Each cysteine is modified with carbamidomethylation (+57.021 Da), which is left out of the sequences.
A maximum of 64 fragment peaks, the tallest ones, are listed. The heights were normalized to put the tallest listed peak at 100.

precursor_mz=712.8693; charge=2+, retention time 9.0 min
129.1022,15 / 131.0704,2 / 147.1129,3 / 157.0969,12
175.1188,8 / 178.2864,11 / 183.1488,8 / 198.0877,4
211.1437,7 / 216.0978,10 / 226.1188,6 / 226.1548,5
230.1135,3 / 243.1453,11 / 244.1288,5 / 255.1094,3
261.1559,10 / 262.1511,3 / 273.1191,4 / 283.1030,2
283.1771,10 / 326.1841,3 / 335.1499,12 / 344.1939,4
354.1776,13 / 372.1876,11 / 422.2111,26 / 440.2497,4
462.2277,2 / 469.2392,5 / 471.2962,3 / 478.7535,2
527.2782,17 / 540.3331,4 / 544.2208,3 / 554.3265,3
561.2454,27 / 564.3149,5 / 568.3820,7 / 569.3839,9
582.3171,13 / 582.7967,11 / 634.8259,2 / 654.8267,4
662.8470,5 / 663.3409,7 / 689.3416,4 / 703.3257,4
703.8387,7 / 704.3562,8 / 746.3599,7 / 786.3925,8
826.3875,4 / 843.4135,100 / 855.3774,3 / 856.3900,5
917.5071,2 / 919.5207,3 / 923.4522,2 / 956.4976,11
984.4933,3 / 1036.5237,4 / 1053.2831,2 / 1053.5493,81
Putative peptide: VGSQPLPGKPECR
Estimated probability: 0.99
Modified residues: only the fixed ones
Chemical formula: C60H101N19O19S
Calculated monoisotopic mass: 1423.7242 Da
Mass error: -0.1 ppm
Intensity explained: 77%
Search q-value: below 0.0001
Protein match: Cancer-related nucleoside-triphosphatase homolog (Ntpcr, Q9CQA9)
Location: 65-77
Taxon: Mus musculus
Neutral mass: 1423.724 Da
Labelled peaks:
mz,ion
129.1022,a(2)
157.0969,b(2)
175.1188,y(1)
183.1488,internal-PL-CO
198.0877,internal-SQ-H2O
211.1437,internal-PL
216.0978,internal-SQ
226.1188,b(3)-H2O
226.1548,internal-KP
244.1288,b(3)
255.1094,internal-GSQ-H2O
273.1191,internal-GSQ
283.1771,internal-PGK
335.1499,y(2)
344.1939,a(4)
354.1776,b(4)-H2O
372.1876,b(4)
422.2111,y(7)++
469.2392,b(5)
478.7535,y(8)++
527.2782,y(9)++
544.2208,y(4)-NH3
561.2454,y(4)
564.3149,b(6)-H2O
582.7967,y(10)-NH3++
634.8259,y(11)++
654.8267,y(12)-NH3++
663.3409,y(12)++
689.3416,y(5)
704.3562,parent-NH3++
746.3599,y(6)
826.3875,y(7)-NH3
843.4135,y(7)
956.4976,y(8)
1036.5237,y(9)-NH3
1053.5493,y(9)

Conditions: The specimen is from Mus musculus. Recorded for this sample: material: chromatoid body from testis; genotype: control (Smg6 floxed, Ngn3-Cre negative); extract: DDX4 immunoprecipitation (chromatoid body isolation). The digest was prepared with trypsin. Spectra were acquired by HCD fragmentation; the instrument was LTQ Orbitrap Elite.